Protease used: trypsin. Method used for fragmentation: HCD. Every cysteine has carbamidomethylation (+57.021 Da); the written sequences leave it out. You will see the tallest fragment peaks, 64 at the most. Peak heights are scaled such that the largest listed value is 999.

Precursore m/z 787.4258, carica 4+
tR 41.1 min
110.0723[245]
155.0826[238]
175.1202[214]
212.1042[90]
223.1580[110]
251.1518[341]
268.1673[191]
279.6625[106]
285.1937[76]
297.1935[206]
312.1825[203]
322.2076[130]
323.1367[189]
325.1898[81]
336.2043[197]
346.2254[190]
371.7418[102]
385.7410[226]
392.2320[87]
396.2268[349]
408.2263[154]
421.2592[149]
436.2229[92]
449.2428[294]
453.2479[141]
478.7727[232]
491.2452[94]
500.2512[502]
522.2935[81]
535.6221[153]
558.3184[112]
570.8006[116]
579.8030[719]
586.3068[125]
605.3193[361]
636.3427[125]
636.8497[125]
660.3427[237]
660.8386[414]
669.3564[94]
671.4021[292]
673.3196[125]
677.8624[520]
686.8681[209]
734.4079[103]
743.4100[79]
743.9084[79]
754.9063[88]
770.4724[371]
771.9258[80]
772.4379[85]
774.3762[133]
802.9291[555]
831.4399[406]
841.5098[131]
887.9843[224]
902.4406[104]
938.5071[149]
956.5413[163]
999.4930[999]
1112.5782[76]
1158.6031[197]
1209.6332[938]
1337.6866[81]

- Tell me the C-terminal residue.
  The residue is arginine (R).

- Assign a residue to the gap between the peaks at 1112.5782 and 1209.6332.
  The spacing comes out at 97.0550. That corresponds to proline (P), residue mass 97.0528.

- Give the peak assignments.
  y1 175.1202
y2 312.1825
y3 449.2428
y4 586.3068
y6 774.3762
y7 902.4406
y8 999.4930
y8++ 500.2512
y9 1112.5782
y10 1209.6332
y10++ 605.3193
y11 1337.6866
y11++ 669.3564
y14++ 802.9291
y14+++ 535.6221
y15++ 831.4399
y16++ 887.9843
y17++ 938.5071
b2 251.1518
b5 558.3184
b5++ 279.6625
b6 671.4021
b6++ 336.2043
b7 770.4724
b7++ 385.7410
b8 841.5098
b8++ 421.2592
b9 956.5413
b9++ 478.7727
b10++ 522.2935
b11 1158.6031
b11++ 579.8030
b12++ 636.3427
b13++ 686.8681
b14++ 743.4100
b15++ 771.9258
y8-H2O++ 491.2452
y11-H2O++ 660.3427
y11-NH3++ 660.8386
b3-H2O 346.2254
b11-H2O++ 570.8006
b13-H2O++ 677.8624
b14-H2O++ 734.4079
a2 223.1580
GP internal 155.0826
GPG internal 212.1042
LGP internal 268.1673
LGPG internal 325.1898
PGLQ internal 396.2268
Imm-H 110.0723
b12++ isotope 636.8497
b14++ isotope 743.9084

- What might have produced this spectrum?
  HLLHGLVADSN(deam)LTLGPGLQPLPQTSHHHR (99%)

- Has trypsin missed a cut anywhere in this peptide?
  Count: 0.

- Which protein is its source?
  Insulin-like 3 (INSL3, P51460), residues 74 to 102.